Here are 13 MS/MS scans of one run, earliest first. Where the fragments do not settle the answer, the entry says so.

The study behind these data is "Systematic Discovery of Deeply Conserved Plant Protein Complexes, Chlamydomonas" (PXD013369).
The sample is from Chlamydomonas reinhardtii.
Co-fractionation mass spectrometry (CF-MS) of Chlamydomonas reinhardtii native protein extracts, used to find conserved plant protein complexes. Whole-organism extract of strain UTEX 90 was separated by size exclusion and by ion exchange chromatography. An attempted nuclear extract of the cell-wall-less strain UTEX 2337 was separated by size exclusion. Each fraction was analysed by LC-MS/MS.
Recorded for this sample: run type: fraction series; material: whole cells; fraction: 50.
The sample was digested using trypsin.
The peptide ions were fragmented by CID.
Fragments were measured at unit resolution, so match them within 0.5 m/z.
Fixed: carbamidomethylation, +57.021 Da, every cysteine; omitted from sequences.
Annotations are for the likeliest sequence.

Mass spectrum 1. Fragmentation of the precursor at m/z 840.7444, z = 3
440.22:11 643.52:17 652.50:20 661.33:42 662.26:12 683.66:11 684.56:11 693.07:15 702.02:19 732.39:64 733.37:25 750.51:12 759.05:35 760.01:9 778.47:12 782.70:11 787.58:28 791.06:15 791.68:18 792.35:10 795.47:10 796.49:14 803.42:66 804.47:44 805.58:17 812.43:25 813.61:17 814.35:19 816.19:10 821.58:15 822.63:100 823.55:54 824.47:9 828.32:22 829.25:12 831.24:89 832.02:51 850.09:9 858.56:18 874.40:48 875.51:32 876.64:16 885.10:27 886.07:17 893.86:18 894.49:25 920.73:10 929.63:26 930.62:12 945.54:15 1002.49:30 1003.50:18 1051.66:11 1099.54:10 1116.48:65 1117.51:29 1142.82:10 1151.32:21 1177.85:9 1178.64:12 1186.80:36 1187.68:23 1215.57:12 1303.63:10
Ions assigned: 652.50 is b16++; 661.33 is y6; 662.26 is y6 iso1; 702.02 is b17++; 732.39 is y7; 733.37 is y7 iso1; 759.05 is b18++; 778.47 is b19-H2O++; 787.58 is b19++; 803.42 is y8; 804.47 is y8 iso1; 822.63 is b20++; 858.56 is b21++; 874.40 is y9; 875.51 is y9 iso1; 885.10 is b22-H2O++; 893.86 is b22++; 929.63 is b23++; 945.54 is y10; 1002.49 is y11; 1003.50 is y11 iso1; 1051.66 is b25++; 1099.54 is y12-NH3; 1116.48 is y12; 1117.51 is y12 iso1; 1151.32 is b27++ or y27-H2O++; 1186.80 is b28++; 1215.57 is y13; 1303.63 is b16
Sequence: KAASSSSSAGGVNGAAVNGAAAADEQAAK picked at isotope +2
Posterior probability: 90%
Bonds covered: 10 of 28 | Measured neutral mass: 2519.211 Da (M+2 peak) | Order not shown by the fragments: K1-A16, D24-E25, Q26-A28

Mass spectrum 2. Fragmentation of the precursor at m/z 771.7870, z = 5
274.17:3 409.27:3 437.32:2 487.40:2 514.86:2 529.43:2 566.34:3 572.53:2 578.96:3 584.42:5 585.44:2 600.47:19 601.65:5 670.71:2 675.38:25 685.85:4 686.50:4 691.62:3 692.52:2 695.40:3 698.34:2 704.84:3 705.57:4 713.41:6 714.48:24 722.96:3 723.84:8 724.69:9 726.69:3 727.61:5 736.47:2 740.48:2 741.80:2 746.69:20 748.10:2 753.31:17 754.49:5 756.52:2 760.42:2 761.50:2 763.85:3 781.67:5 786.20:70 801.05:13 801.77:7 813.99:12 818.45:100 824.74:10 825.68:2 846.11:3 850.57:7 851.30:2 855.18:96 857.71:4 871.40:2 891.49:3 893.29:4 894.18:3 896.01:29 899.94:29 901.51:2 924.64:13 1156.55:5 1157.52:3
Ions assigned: 274.17 is b3; 437.32 is b4; 566.34 is b5-H2O; 584.42 is b5; 585.44 is b5 iso1; 695.40 is b6-H2O; 713.41 is b6; 723.84 is y22+++; 801.05 is y25+++; 824.74 is y15++ or y26+++; 871.40 is b8; 1156.55 is b10; 1157.52 is b10 iso1
Sequence: TGDYFEASERPGAASGSGGPGVGPPRPPAQQGPPRPPPR picked at isotope +3
Posterior probability: 90%
Bonds covered: 8 of 38 | Measured neutral mass: 3853.899 Da (M+3 peak) | Order not shown by the fragments: T1-D3, A7-S8, E9-R10, P11-A14, S15-S17, G18-R39

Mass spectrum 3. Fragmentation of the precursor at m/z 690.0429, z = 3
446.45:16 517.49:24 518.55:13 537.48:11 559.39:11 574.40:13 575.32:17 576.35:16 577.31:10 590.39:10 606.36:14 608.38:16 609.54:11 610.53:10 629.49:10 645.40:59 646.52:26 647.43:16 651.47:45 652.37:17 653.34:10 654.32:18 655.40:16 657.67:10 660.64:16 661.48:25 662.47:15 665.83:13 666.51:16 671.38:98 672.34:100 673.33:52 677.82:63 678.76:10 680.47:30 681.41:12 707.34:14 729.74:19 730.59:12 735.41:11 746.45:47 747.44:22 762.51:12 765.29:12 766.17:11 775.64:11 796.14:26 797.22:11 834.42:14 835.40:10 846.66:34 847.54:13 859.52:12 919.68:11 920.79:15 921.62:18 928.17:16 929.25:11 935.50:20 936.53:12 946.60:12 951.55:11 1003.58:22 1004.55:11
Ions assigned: 446.45 is y4; 517.49 is y5 or b14+++; 645.40 is y6; 646.52 is y6 iso1; 651.47 is y18+++; 657.67 is y12++; 735.41 is b7-H2O; 746.45 is y7; 747.44 is y7 iso1; 775.64 is b14++; 846.66 is b16++; 859.52 is y8; 946.60 is y9; 1003.58 is y10; 1004.55 is y10 iso1
Sequence: DGLKKPNFYGSLTQAATVR picked at isotope +2
Posterior probability: 99%
Bonds covered: 10 of 18 | Measured neutral mass: 2067.107 Da (M+2 peak) | Order not shown by the fragments: G2-N7, F8-Y9, T17-R19

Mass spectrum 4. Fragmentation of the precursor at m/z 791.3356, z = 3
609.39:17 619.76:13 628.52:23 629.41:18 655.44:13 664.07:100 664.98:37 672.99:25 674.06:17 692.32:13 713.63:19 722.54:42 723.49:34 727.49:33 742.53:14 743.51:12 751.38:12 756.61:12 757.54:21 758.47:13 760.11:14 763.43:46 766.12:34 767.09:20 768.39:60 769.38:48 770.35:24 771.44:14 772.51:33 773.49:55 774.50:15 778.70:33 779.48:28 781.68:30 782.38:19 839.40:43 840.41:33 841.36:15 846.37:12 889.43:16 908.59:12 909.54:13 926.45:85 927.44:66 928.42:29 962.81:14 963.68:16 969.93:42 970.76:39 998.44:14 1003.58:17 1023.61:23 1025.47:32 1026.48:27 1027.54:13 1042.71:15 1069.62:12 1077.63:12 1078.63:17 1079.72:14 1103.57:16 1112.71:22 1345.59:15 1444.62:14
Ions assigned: 609.39 is b5; 628.52 is b11-H2O++; 664.07 is b12-H2O++; 672.99 is b12++; 722.54 is b13++; 751.38 is y6-NH3 or b6-H2O; 766.12 is b14++; 768.39 is y6; 839.40 is y7; 926.45 is y8; 998.44 is b8; 1025.47 is y9; 1026.48 is y9 iso1; 1042.71 is y18++
Sequence: DVACYCTQSSTAVSACNEFAK picked at isotope +3
Posterior probability: 90%
Next best: DVACYCTQ[Deamidated]SSTAVSACNEFAK picked at isotope +2 - 5%
Bonds covered: 7 of 20 | Measured neutral mass: 2370.985 Da (M+3 peak) | Order not shown by the fragments: D1-A3, C4-Y5, C6-Q8, S9-A12, C16-K21

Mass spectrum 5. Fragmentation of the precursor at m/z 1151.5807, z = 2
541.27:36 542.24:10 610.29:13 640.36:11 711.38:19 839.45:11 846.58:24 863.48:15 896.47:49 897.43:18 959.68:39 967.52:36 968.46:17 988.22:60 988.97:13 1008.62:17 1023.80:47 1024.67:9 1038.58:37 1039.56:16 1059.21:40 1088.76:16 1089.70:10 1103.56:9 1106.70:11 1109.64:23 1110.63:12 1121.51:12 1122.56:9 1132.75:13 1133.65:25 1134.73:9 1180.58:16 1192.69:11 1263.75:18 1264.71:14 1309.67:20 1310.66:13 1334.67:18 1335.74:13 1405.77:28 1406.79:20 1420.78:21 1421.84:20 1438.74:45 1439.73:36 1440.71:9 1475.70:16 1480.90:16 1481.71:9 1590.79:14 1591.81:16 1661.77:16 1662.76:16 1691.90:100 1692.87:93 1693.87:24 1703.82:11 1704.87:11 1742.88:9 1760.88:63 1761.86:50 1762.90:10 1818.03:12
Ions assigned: 541.27 is y5; 542.24 is y5 iso1; 610.29 is b7; 640.36 is y6; 711.38 is y7; 839.45 is y9; 846.58 is y19++; 863.48 is b10; 896.47 is y10; 897.43 is y10 iso1; 959.68 is y21++; 967.52 is y11; 968.46 is y11 iso1; 988.22 is y22++; 1023.80 is y23++; 1038.58 is y12; 1039.56 is y12 iso1; 1059.21 is y24++; 1103.56 is b12-H2O; 1109.64 is y13; 1110.63 is y13 iso1; 1121.51 is b12; 1122.56 is b12 iso1; 1180.58 is y14; 1192.69 is b13; 1263.75 is b14; 1264.71 is b14 iso1; 1309.67 is y15; 1310.66 is y15 iso1; 1334.67 is b15; 1335.74 is b15 iso1; 1405.77 is b16; 1406.79 is b16 iso1; 1438.74 is y16; 1439.73 is y16 iso1; 1590.79 is b19; 1591.81 is b19 iso1; 1661.77 is b20; 1662.76 is b20 iso1; 1691.90 is y19; 1692.87 is y19 iso1; 1742.88 is b21-H2O; 1760.88 is b21; 1761.86 is b21 iso1; 1818.03 is b22
Sequence: IAAAGPEPGVEEAAAAGGAAVGPDPR picked at isotope +1
Posterior probability: 99%
Bonds covered: 17 of 25 | Measured neutral mass: 2301.147 Da (M+1 peak) | Order not shown by the fragments: I1-A2, P6-E7, P8-V10, G18-A19, P23-R26

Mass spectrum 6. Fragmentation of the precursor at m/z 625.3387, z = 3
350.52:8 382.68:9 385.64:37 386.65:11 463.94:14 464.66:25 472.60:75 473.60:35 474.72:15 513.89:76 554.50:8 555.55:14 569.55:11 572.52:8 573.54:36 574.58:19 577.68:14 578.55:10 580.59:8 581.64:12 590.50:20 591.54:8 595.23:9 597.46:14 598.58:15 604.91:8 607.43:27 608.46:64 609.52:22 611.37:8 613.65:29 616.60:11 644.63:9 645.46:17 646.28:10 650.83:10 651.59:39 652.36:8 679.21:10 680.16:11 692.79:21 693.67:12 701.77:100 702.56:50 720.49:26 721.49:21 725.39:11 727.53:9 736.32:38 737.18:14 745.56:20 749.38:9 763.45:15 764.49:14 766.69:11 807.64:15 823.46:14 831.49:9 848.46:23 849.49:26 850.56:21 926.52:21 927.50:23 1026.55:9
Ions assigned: 382.68 is b8++; 385.64 is y3; 386.65 is y3 iso1; 463.94 is b9++; 472.60 is y4; 573.54 is y5; 577.68 is b11++ or b6; 692.79 is b7 or b13-H2O++; 701.77 is b13++; 720.49 is y6; 736.32 is b14-H2O++
Sequence: HAALALDAYVQFTSPIR picked at isotope +1
Posterior probability: 99%
Bonds covered: 6 of 16 | Measured neutral mass: 1872.994 Da (M+1 peak) | Order not shown by the fragments: H1-A8, V10-Q11, P15-R17

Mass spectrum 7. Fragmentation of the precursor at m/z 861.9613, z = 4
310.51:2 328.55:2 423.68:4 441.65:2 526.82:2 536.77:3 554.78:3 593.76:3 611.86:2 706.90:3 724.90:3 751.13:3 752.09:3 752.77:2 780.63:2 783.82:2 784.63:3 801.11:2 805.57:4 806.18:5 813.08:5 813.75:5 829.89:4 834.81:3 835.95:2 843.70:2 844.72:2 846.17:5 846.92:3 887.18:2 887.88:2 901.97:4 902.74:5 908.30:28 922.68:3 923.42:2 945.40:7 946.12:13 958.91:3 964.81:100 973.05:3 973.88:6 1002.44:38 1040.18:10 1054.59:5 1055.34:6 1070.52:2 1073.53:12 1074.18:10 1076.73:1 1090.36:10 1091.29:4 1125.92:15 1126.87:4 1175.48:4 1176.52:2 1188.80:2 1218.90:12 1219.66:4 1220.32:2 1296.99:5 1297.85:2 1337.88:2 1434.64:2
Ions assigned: 922.68 is y18++; 973.05 is y19++; 1054.59 is y20++; 1073.53 is y32+++; 1090.36 is y21++; 1125.92 is y22++; 1218.90 is y24++
Sequence: LLTLLGLQGVSVAAYTADAAAACKRPAAEVEDAK picked at isotope +1
Posterior probability: 99%
Bonds covered: 7 of 33 | Measured neutral mass: 3443.816 Da (M+1 peak) | Order not shown by the fragments: T3-V10, S11-V12, A17-K34

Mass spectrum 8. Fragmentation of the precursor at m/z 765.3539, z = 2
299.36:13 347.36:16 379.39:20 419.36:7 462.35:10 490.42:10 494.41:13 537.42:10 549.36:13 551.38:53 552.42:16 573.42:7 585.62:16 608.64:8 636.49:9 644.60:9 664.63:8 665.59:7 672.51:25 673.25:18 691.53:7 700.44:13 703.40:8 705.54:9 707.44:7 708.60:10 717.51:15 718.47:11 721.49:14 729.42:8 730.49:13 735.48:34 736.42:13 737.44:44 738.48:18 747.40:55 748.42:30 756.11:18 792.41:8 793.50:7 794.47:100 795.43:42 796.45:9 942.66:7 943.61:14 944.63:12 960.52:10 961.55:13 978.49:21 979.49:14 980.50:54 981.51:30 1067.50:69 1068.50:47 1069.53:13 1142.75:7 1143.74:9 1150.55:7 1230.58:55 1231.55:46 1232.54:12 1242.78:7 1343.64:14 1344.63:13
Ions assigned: 299.36 is b3; 379.39 is y3; 462.35 is b4; 494.41 is y4; 549.36 is b5; 551.38 is y5; 552.42 is y5 iso1; 672.51 is y11++; 707.44 is a6; 717.51 is b6-H2O; 735.48 is b6; 737.44 is y6; 738.48 is y6 iso1; 756.11 is precursor-H2O++; 792.41 is b7; 794.47 is y7; 795.43 is y7 iso1; 960.52 is b8-H2O; 961.55 is b8-NH3; 978.49 is b8; 979.49 is b8 iso1; 980.50 is y8; 981.51 is y8 iso1; 1067.50 is y9; 1068.50 is y9 iso1; 1150.55 is b10; 1230.58 is y10; 1231.55 is y10 iso1; 1343.64 is y11; 1344.63 is y11 iso1
Sequence: GQIYSWGWGDFGR picked at isotope +1
Posterior probability: 99%
Bonds covered: 9 of 12 | Measured neutral mass: 1528.693 Da (M+1 peak) | Order not shown by the fragments: G1-Q2, F11-R13

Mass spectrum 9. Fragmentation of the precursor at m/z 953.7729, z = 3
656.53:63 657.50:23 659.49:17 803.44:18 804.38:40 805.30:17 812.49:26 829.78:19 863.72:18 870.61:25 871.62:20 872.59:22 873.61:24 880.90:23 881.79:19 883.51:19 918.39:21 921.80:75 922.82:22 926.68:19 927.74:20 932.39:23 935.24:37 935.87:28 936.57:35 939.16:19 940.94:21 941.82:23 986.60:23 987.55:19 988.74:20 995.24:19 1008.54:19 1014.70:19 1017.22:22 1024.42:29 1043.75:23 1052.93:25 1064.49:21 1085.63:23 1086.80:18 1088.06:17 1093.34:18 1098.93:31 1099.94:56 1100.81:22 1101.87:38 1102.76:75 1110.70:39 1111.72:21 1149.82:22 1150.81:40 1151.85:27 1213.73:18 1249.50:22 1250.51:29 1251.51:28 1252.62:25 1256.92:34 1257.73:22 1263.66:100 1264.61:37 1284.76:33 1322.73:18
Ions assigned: 656.53 is y6; 657.50 is y6 iso1; 812.49 is b7; 870.61 is y8; 880.90 is b15++; 883.51 is b8; 988.74 is y17++; 995.24 is b17++; 1098.93 is y10; 1101.87 is b19++; 1150.81 is b20++; 1256.92 is b22++
Sequence: DHFDVVVACEDDNDEDLDVPLVSIK picked at isotope +1
Posterior probability: 75%
Next best: DHFDVVVACEDDN[Deamidated]DEDLDVPLVSIK - 10%
Measured neutral mass: 2858.297 Da (M+1 peak)

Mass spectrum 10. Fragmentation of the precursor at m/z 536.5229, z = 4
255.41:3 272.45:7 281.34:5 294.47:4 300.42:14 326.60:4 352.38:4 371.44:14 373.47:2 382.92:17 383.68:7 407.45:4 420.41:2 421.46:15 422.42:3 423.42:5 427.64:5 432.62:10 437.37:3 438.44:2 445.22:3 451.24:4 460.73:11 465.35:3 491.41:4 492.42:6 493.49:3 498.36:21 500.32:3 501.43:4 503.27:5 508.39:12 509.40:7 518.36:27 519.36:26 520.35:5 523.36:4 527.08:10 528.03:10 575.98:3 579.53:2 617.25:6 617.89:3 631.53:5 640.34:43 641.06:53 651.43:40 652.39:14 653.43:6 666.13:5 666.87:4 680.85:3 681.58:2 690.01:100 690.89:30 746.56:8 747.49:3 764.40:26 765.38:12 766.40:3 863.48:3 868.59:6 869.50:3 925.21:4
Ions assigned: 382.92 is y6++; 432.62 is y7++; 518.36 is y4-H2O; 640.34 is b11++; 651.43 is y5; 652.39 is y5 iso1; 690.01 is b12++; 764.40 is y6; 765.38 is y6 iso1; 863.48 is y7
Sequence: FCVHAHPTLSEVLDELFK picked at isotope +1
Posterior probability: 99%
Bonds covered: 3 of 17 | Measured neutral mass: 2142.062 Da (M+1 peak) | Order not shown by the fragments: F1-E11, D14-K18

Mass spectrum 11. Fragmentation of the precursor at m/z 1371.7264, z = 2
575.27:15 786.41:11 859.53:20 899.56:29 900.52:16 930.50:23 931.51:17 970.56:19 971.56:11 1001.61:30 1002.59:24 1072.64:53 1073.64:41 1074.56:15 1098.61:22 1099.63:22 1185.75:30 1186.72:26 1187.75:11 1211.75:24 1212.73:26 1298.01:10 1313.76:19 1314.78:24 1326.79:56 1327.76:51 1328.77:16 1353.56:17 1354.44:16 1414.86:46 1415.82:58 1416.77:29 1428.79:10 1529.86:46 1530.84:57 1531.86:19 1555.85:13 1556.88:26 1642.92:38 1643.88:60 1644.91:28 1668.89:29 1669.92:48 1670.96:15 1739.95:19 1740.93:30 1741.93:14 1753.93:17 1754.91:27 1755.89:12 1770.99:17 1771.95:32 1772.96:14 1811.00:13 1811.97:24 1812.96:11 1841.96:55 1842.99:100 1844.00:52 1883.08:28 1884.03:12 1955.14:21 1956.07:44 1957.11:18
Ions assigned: 575.27 is y5; 786.41 is b7; 859.53 is y8; 899.56 is b8; 900.52 is b8 iso1; 930.50 is y9; 931.51 is y9 iso1; 970.56 is b9; 971.56 is b9 iso1; 1001.61 is y10; 1002.59 is y10 iso1; 1072.64 is y11; 1073.64 is y11 iso1; 1098.61 is b10; 1185.75 is y12; 1186.72 is y12 iso1; 1211.75 is b11; 1313.76 is y13; 1326.79 is b12; 1327.76 is b12 iso1; 1414.86 is y14; 1529.86 is y15; 1555.85 is b14; 1642.92 is y16; 1668.89 is b15; 1739.95 is b16; 1753.93 is y17-NH3; 1770.99 is y17; 1811.00 is b17; 1841.96 is y18; 1955.14 is y19
Sequence: LKESNDVIAQLDTQIAAANAVLDEAK picked at isotope +2
Posterior probability: 85%
Next best: LKESNDVIAQ[Deamidated]LDTQIAAANAVLDEAK picked at isotope +1 - 10%
Bonds covered: 13 of 25 | Measured neutral mass: 2741.438 Da (M+2 peak) | Order not shown by the fragments: L1-V7, N19-V21, L22-K26

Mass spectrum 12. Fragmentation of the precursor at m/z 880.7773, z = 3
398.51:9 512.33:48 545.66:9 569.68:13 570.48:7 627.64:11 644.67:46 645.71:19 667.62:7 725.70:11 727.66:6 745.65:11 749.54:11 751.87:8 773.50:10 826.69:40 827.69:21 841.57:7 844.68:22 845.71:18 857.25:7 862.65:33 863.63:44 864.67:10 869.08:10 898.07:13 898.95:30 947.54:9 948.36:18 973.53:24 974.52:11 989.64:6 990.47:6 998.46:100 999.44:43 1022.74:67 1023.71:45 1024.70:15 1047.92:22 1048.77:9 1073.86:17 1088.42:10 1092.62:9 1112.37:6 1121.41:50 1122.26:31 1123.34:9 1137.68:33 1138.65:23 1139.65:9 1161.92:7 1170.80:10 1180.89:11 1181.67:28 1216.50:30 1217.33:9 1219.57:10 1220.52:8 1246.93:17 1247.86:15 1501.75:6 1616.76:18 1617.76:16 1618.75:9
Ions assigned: 398.51 is b4; 512.33 is y9++; 545.66 is b5; 627.64 is b6-NH3; 644.67 is b6; 645.71 is b6 iso1; 727.66 is b7-H2O; 745.65 is b7; 826.69 is b8-H2O; 841.57 is y16++; 844.68 is b8; 948.36 is y18++; 989.64 is y19-H2O++; 998.46 is y19++; 1121.41 is y21++; 1181.67 is b23-H2O++; 1501.75 is b15; 1616.76 is b16; 1617.76 is b16 iso1
Sequence: GQLVFVTVNNEGDGADPVTN[Deamidated]FFGLK picked at isotope +1
Posterior probability: 75%
Next best: GQLVFVTVNN[Deamidated]EGDGADPVTNFFGLK picked at isotope +1 - 10%
Measured neutral mass: 2639.310 Da (M+1 peak)

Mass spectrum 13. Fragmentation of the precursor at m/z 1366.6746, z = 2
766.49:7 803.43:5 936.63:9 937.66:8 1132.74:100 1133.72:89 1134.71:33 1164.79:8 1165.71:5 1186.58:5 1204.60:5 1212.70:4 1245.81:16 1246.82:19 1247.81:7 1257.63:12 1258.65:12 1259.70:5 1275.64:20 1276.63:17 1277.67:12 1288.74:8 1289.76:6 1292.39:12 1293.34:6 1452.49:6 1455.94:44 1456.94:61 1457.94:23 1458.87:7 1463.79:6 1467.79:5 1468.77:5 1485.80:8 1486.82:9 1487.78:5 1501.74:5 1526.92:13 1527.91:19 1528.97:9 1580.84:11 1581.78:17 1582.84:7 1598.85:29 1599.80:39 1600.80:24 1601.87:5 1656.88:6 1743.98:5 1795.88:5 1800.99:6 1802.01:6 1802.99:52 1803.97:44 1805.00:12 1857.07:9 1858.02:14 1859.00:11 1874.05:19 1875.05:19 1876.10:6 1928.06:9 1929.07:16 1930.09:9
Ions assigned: 766.49 is y7; 803.43 is b8; 936.63 is y9; 1132.74 is y11; 1133.72 is y11 iso1; 1186.58 is b13-H2O; 1204.60 is b13; 1245.81 is y12; 1257.63 is b14-H2O; 1258.65 is b14-H2O iso1; 1275.64 is b14; 1276.63 is b14 iso1; 1455.94 is y14; 1467.79 is b16-H2O; 1468.77 is b16-NH3; 1485.80 is b16; 1486.82 is b16 iso1; 1526.92 is y15; 1580.84 is b17-H2O; 1581.78 is b17-NH3; 1582.84 is b17-NH3 iso1; 1598.85 is b17; 1857.07 is y19; 1928.06 is y20
Sequence: N[Deamidated]GDADVMVAGGSEAPIIPVGLGGFVACR picked at isotope +2
Posterior probability: 75%
Measured neutral mass: 2731.335 Da (M+2 peak)